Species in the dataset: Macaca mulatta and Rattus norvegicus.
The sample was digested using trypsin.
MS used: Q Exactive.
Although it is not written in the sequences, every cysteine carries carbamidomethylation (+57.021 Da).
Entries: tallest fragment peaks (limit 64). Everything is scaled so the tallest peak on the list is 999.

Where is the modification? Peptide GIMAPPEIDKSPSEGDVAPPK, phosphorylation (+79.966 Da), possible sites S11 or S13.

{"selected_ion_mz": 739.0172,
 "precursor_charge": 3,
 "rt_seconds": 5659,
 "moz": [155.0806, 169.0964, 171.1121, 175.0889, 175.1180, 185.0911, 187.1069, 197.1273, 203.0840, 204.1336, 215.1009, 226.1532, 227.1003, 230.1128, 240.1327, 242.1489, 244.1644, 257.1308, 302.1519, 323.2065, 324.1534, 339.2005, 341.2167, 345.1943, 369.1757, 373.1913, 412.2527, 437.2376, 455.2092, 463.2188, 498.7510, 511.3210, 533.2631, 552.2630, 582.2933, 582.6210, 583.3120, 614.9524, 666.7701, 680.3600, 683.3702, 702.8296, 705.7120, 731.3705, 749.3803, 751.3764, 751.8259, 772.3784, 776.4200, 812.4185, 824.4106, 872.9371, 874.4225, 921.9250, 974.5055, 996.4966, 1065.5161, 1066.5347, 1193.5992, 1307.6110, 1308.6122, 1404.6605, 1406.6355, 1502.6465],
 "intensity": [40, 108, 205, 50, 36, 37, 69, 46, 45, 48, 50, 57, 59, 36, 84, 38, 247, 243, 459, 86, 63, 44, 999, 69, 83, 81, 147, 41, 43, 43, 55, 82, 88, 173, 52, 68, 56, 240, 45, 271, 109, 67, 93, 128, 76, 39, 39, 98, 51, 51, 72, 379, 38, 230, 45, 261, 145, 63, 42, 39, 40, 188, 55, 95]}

S11 bears the modification, and the peptide is GIMAPPEIDKS(ph)PSEGDVAPPK. Fits S11, not S13: y(10)++ at 498.7510 and y(10) at 996.4966.

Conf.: very high
Peak identities: int. AP = 169.0964, b(2) = 171.1121, int. MA-CO = 175.0889, int. PS = 185.0911, int. DV-CO = 187.1069, int. MA = 203.0840, int. DV = 215.1009, y(2)-H2O = 226.1532, int. PE = 227.1003, y(2) = 244.1644, b(3) = 302.1519, y(3)-H2O = 323.2065, int. PPE = 324.1534, y(3) = 341.2167, a(4) = 345.1943, b(4) = 373.1913, y(4) = 412.2527, int. PPEI = 437.2376, int. PEID = 455.2092, y(10)++ = 498.7510, y(5) = 511.3210, y(11)-H3PO4++ = 533.2631, int. PPEID = 552.2630, int. PPEIDK = 680.3600, y(7) = 683.3702, y(8) = 812.4185, y(16)-H3PO4++ = 824.4106, y(17)-H3PO4++ = 872.9371, y(17)++ = 921.9250, y(10) = 996.4966, y(11)-H3PO4 = 1065.5161